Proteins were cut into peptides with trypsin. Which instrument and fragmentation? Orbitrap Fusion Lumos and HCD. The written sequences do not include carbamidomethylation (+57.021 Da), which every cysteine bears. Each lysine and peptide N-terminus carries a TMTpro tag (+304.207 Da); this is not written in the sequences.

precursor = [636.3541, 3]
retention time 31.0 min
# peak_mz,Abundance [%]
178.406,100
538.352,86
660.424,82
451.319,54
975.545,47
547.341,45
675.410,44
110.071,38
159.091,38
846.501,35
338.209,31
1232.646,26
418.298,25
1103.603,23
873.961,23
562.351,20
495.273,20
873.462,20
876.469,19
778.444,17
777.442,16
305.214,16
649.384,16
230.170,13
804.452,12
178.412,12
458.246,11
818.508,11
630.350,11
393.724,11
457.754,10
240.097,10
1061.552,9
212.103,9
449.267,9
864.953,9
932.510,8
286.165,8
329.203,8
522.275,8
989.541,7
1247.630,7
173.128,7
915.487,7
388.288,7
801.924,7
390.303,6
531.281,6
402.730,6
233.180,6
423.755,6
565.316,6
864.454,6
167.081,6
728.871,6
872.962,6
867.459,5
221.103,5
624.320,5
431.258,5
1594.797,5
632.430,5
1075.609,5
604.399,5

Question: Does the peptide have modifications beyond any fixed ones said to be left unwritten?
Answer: None.

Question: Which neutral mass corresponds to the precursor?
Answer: 1906.040 Da, the result of (m/z minus 1.00728) times 3.

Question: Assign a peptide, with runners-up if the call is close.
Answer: IELWEQEHSK
Match probability: 0.99
Other possibilities: none close

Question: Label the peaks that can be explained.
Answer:
- Imm-H, 110.07
- Imm-W, 159.09
- whole tag, 305.21
- y3-H2O(2+), 329.20
- y3(2+), 338.21
- a1, 390.30
- y4-H2O(2+), 393.72
- y4(2+), 402.73
- b1, 418.30
- y1, 451.32
- y5-H2O(2+), 457.75
- y5-NH3(2+), 458.25
- y6-H2O(2+), 522.28
- y6(2+), 531.28
- y2, 538.35
- b2, 547.34
- y7(2+), 624.32
- precursor-H2O(3+), 630.35
- a3, 632.43
- b3, 660.42
- y3, 675.41
- b9(2+), 728.87
- y4, 804.45
- a4, 818.51
- b4, 846.50
- y5-NH3, 915.49
- y5, 932.51
- b5, 975.55
- y6, 1061.55
- a6, 1075.61
- b6, 1103.60
- b7, 1232.65
- y7, 1247.63